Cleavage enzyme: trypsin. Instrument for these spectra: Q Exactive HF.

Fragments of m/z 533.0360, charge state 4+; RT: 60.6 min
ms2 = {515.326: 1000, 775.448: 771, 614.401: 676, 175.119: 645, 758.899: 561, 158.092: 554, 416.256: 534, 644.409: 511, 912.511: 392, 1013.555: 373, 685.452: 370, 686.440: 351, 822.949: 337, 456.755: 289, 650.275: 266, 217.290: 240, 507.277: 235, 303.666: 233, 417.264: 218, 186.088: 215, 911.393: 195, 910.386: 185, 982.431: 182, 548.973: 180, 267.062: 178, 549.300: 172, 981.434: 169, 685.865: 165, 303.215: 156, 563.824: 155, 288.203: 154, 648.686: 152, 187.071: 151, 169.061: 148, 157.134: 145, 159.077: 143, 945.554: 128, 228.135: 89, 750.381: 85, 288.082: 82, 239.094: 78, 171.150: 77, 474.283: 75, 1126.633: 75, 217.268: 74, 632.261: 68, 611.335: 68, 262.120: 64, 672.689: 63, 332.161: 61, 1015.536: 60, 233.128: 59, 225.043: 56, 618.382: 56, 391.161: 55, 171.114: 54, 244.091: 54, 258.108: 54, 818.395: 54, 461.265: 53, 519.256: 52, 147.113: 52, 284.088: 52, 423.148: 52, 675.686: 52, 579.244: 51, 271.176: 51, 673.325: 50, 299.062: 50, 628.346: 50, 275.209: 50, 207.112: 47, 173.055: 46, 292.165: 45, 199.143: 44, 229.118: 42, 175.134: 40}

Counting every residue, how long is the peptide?
18 residues in total.

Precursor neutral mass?
Computed: 2128.115 Da. Method: (m/z − 1.00728) × 4.

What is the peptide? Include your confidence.
NADAIKFNELTHMEVLKR
P(correct): 99%
Also possible: none found

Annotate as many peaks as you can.
158.092 a2 | 159.077 int. AD-CO | 169.061 b2-NH3 | 175.119 y1 | 186.088 b2 | 187.071 int. AD | 229.118 int. EV | 244.091 int. NE | 258.108 int. ADA | 262.120 int. FN | 284.088 b3-NH3 | 303.215 y2 | 391.161 int. FNE | 456.755 y7^2 | 507.277 y8^2 | 519.256 int. KFNE | 548.973 y13^3 | 563.824 y9^2 | 628.346 y10^2 | 644.409 y5 | 648.686 y16^3 | 750.381 y12-NH3^2 | 758.899 y12^2 | 775.448 y6 | 822.949 y13^2 | 912.511 y7 | 1013.555 y8 | 1126.633 y9

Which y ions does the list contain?
y1, y2, y5, y6, y7, y8, y9, y10, y12, y13 and y16.

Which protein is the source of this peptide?
Uridylate kinase (pyrH, Q8DSY1), residues 176 to 193.

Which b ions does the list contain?
b2.

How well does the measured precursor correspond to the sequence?
Error +2.3 ppm vs. calculated m/z 533.0348.